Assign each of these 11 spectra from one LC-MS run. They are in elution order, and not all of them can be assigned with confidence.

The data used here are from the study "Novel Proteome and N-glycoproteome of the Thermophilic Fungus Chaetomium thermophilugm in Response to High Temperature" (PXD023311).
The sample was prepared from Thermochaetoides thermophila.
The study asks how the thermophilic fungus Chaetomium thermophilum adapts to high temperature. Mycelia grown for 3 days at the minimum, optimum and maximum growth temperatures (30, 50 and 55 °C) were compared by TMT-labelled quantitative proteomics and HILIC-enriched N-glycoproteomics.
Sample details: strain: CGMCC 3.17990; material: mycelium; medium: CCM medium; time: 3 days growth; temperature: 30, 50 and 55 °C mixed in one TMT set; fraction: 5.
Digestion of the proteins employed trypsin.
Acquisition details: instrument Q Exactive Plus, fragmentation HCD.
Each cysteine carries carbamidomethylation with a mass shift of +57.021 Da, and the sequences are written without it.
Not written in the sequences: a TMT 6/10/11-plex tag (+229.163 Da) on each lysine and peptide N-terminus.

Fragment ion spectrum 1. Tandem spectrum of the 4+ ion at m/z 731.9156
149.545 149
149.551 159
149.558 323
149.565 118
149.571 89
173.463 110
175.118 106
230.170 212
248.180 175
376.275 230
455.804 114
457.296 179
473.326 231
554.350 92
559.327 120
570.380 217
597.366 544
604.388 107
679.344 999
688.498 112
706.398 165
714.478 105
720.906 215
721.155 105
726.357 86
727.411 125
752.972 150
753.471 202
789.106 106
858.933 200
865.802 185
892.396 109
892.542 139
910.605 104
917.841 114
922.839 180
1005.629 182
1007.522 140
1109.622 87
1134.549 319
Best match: VTEFPSEDERPSLPVTPAPIKR picked at isotope +1
Est. probability: 90%
Competing matches: -
Marked peaks: 175.118 y1, 230.170 whole tag, 455.804 y6²⁺, 554.350 y13³⁺, 559.327 b3, 597.366 y14³⁺, 604.388 y9²⁺, 706.398 b4, 727.411 prec-NH3⁴⁺, 752.972 y12²⁺, 753.471 y12²⁺ M+1, 789.106 y19³⁺, 858.933 b13²⁺, 865.802 y21³⁺, 910.605 y6, 1007.522 b16²⁺, 1109.622 y18²⁺, 1134.549 b8

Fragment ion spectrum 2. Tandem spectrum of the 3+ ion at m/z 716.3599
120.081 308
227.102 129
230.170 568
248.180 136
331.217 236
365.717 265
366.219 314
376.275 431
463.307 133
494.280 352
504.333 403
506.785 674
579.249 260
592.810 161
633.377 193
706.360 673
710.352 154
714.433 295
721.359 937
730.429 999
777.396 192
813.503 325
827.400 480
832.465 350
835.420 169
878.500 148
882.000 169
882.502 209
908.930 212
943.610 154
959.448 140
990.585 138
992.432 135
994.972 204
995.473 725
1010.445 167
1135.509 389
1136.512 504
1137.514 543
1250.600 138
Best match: TYPDAGEGDLFPEQK + a sodium ion in place of a proton (+21.982 Da) (site open)
Est. probability: 90%
Competing matches: -
Marked peaks: 120.081 Imm-F, 227.102 int PE, 230.170 whole tag, 331.217 b1, 365.717 y4²⁺, 376.275 y1, 494.280 b2, 504.333 y2, 592.810 y8²⁺, 633.377 y3, 706.360 b4, 710.352 prec-H2O³⁺, 721.359 y11²⁺, 730.429 y4, 777.396 b5, 827.400 y13²⁺, 908.930 y14²⁺, 990.585 y6

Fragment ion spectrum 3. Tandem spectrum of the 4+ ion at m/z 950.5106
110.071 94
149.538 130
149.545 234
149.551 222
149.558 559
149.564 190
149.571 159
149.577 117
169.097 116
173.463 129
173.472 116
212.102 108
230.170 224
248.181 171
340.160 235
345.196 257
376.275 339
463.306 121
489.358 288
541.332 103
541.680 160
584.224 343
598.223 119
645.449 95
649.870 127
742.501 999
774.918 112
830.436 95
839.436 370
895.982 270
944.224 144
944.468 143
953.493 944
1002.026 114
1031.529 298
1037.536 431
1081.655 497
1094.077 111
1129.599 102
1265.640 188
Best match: N(+0.98)GKPDVVEYSEIDPAIAAEEEPNQPGVLK picked at isotope +2
Est. probability: 90%
Competing matches: -
Marked peaks: 169.097 int PA, 212.102 int PN, 230.170 whole tag, 340.160 int PNQ, 345.196 b1, 376.275 y1, 489.358 y2, 541.332 y8²⁺, 645.449 y4, 649.870 b8²⁺, 742.501 y5, 774.918 b10²⁺, 830.436 b11-H2O²⁺, 839.436 b11²⁺, 895.982 b12²⁺, 953.493 b13²⁺, 1002.026 b14²⁺, 1037.536 b15²⁺, 1081.655 y8, 1094.077 b16²⁺, 1129.599 b17²⁺

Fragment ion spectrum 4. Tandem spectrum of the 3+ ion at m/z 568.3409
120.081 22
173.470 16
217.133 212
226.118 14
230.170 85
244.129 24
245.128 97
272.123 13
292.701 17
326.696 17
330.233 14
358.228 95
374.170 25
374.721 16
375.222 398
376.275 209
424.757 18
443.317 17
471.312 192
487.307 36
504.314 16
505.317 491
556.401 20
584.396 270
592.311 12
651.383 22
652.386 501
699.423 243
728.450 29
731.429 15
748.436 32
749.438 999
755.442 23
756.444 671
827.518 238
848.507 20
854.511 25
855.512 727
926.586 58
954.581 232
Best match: QLIN(+0.98)GVVPFEK
Est. probability: 99%
Competing matches: -
Marked peaks: 120.081 Imm-F, 217.133 int PF-CO, 230.170 whole tag, 245.128 int PF, 272.123 int N(+0.98)GV, 326.696 y3²⁺, 330.233 a1, 358.228 b1, 374.170 int PFE, 375.222 y4²⁺, 376.275 y1, 424.757 y5²⁺, 443.317 a2, 471.312 b2, 487.307 y2-H2O, 505.317 y2, 556.401 a3, 584.396 b3, 652.386 y3, 699.423 b4, 728.450 a5, 731.429 y4-H2O, 749.438 y4, 756.444 b5, 827.518 a6, 848.507 y5, 855.512 b6, 926.586 a7, 954.581 b7

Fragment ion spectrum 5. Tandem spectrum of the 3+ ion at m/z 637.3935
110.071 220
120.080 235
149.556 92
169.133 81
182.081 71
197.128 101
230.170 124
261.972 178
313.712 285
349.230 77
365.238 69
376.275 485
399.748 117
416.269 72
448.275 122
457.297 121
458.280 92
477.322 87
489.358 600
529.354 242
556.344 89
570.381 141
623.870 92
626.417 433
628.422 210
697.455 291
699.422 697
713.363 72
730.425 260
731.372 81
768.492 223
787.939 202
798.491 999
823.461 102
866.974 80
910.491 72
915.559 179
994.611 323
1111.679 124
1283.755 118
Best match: NLIEVPVFAAHLK picked at isotope +1
Est. probability: 99%
Competing matches: -
Marked peaks: 110.071 Imm-H, 120.080 Imm-F, 169.133 int VP-CO, 197.128 int VP, 230.170 whole tag, 313.712 y3²⁺, 349.230 y4²⁺, 376.275 y1, 457.297 b2, 458.280 y6²⁺, 489.358 y2, 556.344 y8²⁺, 570.381 b3, 626.417 y3, 697.455 y4, 699.422 b4, 768.492 y5, 798.491 b5, 915.559 y6, 994.611 b7, 1111.679 y8, 1283.755 b10

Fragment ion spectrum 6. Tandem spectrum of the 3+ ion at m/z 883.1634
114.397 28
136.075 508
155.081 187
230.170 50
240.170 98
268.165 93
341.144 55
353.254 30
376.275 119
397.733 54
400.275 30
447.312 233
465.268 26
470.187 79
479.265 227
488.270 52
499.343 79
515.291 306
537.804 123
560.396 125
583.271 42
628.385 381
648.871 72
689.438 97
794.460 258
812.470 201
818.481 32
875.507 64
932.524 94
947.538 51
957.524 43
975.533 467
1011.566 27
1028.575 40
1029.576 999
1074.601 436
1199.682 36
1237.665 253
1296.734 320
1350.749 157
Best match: GLVEPSYVYLPGIPGGEEIAK picked at isotope +1
Est. probability: 99%
Competing matches: -
Marked peaks: 136.075 Imm-Y, 155.081 int PG, 230.170 whole tag, 268.165 int LPG, 341.144 int PGGE, 376.275 y1, 400.275 b2, 447.312 y2, 470.187 int PGGEE, 499.343 b3, 515.291 y8²⁺, 560.396 y3, 583.271 int PGGEEI, 628.385 b4, 648.871 y11²⁺, 689.438 y4, 794.460 b6-H2O, 812.470 b6, 818.481 y5, 875.507 y6, 932.524 y7, 947.538 a7, 957.524 b7-H2O, 975.533 b7, 1011.566 y8-H2O, 1029.576 y8, 1074.601 b8, 1199.682 y10, 1237.665 b9, 1296.734 y11, 1350.749 b10

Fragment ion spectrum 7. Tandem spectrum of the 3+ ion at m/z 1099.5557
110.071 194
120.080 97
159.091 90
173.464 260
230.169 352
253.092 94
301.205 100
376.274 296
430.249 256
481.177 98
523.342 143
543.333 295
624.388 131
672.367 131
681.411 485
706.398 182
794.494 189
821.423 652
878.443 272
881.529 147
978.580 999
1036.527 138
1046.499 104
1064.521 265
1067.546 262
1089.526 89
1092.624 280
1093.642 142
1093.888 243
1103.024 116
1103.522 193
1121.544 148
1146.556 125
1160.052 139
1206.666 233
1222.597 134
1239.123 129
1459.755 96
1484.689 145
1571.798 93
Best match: AEIYN(+0.98)GWGTFDQLIDHNNPSLGTFK
Est. probability: 99%
Competing matches: -
Marked peaks: 110.071 Imm-H, 120.080 Imm-F, 159.091 Imm-W, 230.169 whole tag, 253.092 int DH, 301.205 b1, 376.274 y1, 430.249 b2, 481.177 int DHNN, 523.342 y2, 543.333 b3, 624.388 y3, 672.367 y10²⁺, 681.411 y4, 706.398 b4, 794.494 y5, 821.423 b5, 878.443 b6, 881.529 y6, 978.580 y7, 1036.527 a7, 1064.521 b7, 1092.624 y8, 1093.888 prec-NH3³⁺, 1103.024 b17²⁺, 1103.522 b17²⁺ M+1, 1121.544 b8, 1160.052 b18²⁺, 1206.666 y9, 1222.597 b9, 1484.689 b11

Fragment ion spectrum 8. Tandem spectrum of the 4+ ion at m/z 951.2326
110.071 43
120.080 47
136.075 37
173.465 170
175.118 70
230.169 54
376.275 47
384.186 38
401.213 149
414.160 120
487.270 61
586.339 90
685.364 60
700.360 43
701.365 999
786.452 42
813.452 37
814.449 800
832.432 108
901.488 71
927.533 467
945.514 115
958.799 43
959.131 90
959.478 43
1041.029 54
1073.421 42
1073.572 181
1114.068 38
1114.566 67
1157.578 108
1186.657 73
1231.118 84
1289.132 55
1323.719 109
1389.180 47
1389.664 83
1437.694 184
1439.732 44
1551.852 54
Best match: EAGVDIIPSNDFSFYDHILDHIQLFNAVPER picked at isotope +1
Est. probability: 99%
Competing matches: -
Marked peaks: 110.071 Imm-H, 120.080 Imm-F, 136.075 Imm-Y, 175.118 y1, 230.169 whole tag, 384.186 y3-NH3, 401.213 y3, 414.160 int PSND, 487.270 b3, 586.339 b4, 685.364 y6, 701.365 b5, 786.452 a6, 814.449 b6, 832.432 y7, 901.488 y15²⁺, 927.533 b7, 945.514 y8, 958.799 y24³⁺, 959.131 y24³⁺ M+1, 1073.572 y9, 1114.068 y18²⁺, 1114.566 y18²⁺ M+1, 1157.578 y19²⁺, 1186.657 y10, 1231.118 y20²⁺, 1323.719 y11, 1437.694 y24²⁺

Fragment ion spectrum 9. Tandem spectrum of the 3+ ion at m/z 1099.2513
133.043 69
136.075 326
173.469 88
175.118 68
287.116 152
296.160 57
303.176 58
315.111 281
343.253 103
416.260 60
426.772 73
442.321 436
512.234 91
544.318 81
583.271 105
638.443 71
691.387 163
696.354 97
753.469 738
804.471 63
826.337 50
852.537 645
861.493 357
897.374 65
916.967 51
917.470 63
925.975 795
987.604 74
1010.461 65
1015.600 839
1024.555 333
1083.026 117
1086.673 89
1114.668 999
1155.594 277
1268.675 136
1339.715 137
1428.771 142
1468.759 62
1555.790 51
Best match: IVPVDVYVP(+15.99)GCPPTSEALMYGIFQLQR picked at isotope +1
Est. probability: 70%
Competing matches: IVPVDVYVPGCP(+15.99)PTSEALMYGIFQLQR picked at isotope +1, 10%; IVPVDVYVPGCPP(+15.99)TSEALMYGIFQLQR picked at isotope +1, 10%
Marked peaks under the best match: 133.043 Imm-C(cam), 136.075 Imm-Y, 175.118 y1, 296.160 int PPT, 303.176 y2, 315.111 int GCP, 343.253 b1, 416.260 y3, 442.321 b2, 512.234 int PPTSE, 544.318 y4, 583.271 int PPTSEA, 638.443 b4, 691.387 y5, 753.469 b5, 804.471 y6, 852.537 b6, 861.493 y7, 916.967 y16-H2O²⁺, 917.470 y16-NH3²⁺, 925.975 y16²⁺, 987.604 a7, 1015.600 b7, 1024.555 y8, 1086.673 a8, 1114.668 b8, 1155.594 y9, 1268.675 y10, 1339.715 y11, 1468.759 y12, 1555.790 y13

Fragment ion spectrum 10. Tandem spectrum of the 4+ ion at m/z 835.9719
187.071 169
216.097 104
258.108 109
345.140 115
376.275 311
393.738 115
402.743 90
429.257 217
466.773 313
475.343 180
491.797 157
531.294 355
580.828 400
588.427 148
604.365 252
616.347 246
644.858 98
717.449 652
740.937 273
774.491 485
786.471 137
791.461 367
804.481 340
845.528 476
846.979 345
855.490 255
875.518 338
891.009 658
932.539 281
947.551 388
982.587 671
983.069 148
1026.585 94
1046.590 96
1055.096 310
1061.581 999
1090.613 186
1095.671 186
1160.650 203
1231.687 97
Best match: FNLLSAGEVAGSALAQTGSQLIHAGELVK picked at isotope +1
Est. probability: 99%
Competing matches: -
Marked peaks: 187.071 int GE, 216.097 int SQ, 258.108 int AGE, 345.140 int SAGE, 376.275 y1, 475.343 y2, 491.797 y7²⁺, 588.427 y3, 604.365 b3, 717.449 b4, 740.937 y12²⁺, 774.491 y5, 786.471 b5-H2O, 791.461 y13²⁺, 804.481 b5, 845.528 y6, 846.979 y14-NH3²⁺, 855.490 y14²⁺, 875.518 b6, 891.009 y15²⁺, 932.539 b7, 947.551 y16²⁺, 982.587 y7, 983.069 y17²⁺, 1026.585 y18²⁺, 1046.590 y19-NH3²⁺, 1055.096 y19²⁺, 1061.581 b8, 1090.613 y20²⁺, 1095.671 y8, 1160.650 b9, 1231.687 b10

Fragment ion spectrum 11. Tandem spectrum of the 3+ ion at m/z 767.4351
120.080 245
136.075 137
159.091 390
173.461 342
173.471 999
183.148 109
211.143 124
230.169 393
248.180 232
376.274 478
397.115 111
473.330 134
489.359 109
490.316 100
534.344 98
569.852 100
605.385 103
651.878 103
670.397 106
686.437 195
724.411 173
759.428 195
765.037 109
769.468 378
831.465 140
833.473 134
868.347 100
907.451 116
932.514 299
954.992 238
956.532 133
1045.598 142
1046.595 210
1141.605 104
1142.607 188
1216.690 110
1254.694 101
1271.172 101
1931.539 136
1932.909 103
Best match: LPETVWEGLLTQVNTTLR picked at isotope +1
Est. probability: 90%
Competing matches: -
Marked peaks: 159.091 Imm-W, 230.169 whole tag, 670.397 b4, 769.468 b5, 831.465 y7, 932.514 y8, 1045.598 y9, 1046.595 y9 M+1, 1141.605 b8, 1142.607 b8 M+1, 1254.694 b9